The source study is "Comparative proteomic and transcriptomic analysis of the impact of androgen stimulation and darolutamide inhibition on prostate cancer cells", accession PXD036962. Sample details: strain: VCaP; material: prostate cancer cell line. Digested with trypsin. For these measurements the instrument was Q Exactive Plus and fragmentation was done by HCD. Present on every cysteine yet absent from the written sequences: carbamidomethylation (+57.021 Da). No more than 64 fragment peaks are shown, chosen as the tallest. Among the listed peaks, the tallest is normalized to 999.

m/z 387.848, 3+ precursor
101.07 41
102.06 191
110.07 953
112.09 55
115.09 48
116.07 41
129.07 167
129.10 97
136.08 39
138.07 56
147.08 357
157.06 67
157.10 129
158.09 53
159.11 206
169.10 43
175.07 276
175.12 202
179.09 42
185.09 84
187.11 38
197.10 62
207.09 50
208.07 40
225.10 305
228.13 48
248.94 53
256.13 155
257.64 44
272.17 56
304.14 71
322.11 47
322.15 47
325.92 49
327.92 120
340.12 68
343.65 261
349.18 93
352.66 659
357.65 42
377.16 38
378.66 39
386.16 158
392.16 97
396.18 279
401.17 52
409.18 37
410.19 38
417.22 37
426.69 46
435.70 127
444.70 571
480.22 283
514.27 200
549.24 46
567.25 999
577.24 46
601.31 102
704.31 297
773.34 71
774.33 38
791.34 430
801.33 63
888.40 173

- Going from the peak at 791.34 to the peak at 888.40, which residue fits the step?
  Gap of 97.06 observed, consistent with residue mass 97.05 for proline (P).

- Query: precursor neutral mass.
  Multiplying (m/z − 1.00728) by 3 gives a neutral mass of 1160.522 Da.

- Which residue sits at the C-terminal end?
  Arginine (R).

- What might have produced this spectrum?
  SSVPSHSMSSR (very strong, 99%)

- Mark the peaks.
  110.07: H immonium, 112.09: R-NH3 immonium, 147.08: a2, 157.06: b2-H2O, 157.10: internal PS-CO, 158.09: y1-NH3, 159.11: internal SV-CO, 169.10: internal SV-H2O, 175.07: b2, 175.12: y1, 185.09: internal PS, 187.11: internal SV, 197.10: internal SH-CO, 207.09: internal SH-H2O, 225.10: internal SH, 256.13: b3-H2O, 304.14: internal PSH-H2O, 322.15: internal PSH, 343.65: y6-H2O 2+, 349.18: y3, 352.66: y6 2+, 396.18: y7 2+, 409.18: internal PSHS, 435.70: y8-H2O 2+, 444.70: y8 2+, 480.22: y4, 549.24: y5-H2O, 567.25: y5, 704.31: y6, 773.34: y7-H2O, 791.34: y7, 888.40: y8

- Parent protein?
  Disks large-associated protein 4 (DLGAP4, Q9Y2H0), residues 701 to 711.

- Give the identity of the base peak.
  You are looking at y5 at m/z 567.25, which corresponds to the last 5 residues (SMSSR), charge 1+.